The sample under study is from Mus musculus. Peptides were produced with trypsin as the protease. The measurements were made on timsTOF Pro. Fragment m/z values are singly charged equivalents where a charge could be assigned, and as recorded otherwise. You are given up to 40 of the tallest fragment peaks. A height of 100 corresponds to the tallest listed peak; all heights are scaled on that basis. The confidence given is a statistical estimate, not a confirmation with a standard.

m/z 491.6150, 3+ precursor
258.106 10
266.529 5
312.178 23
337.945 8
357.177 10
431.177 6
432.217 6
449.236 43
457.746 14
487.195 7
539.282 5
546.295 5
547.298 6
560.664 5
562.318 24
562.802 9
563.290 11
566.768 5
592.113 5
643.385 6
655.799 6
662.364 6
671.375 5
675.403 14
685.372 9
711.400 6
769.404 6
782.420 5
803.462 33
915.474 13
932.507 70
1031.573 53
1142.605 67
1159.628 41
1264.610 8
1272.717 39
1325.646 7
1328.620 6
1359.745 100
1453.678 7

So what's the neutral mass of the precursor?
That works out to 1471.823 Da: (m/z − 1.00728) × 3.

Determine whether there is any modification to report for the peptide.
No, nothing to report.

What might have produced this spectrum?
1. LSLQVEQLLHHR, 0.99

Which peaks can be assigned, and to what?
int(EQ) = 258.106, y2 = 312.178, int(QVE) = 357.177, y3 = 449.236, y7-H2O++ = 457.746, y4 = 562.318, y11-H2O++ = 671.375, y5 = 675.403, y6 = 803.462, y7-NH3 = 915.474, y7 = 932.507, y8 = 1031.573, y9-NH3 = 1142.605, y9 = 1159.628, y10 = 1272.717, y11 = 1359.745

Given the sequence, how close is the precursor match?
The theoretical m/z is 491.6159, which gives an error of -1.9 ppm.

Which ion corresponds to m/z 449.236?
Ion y3 is the peak at m/z 449.236: the last 3 residues (HHR), charge 1+.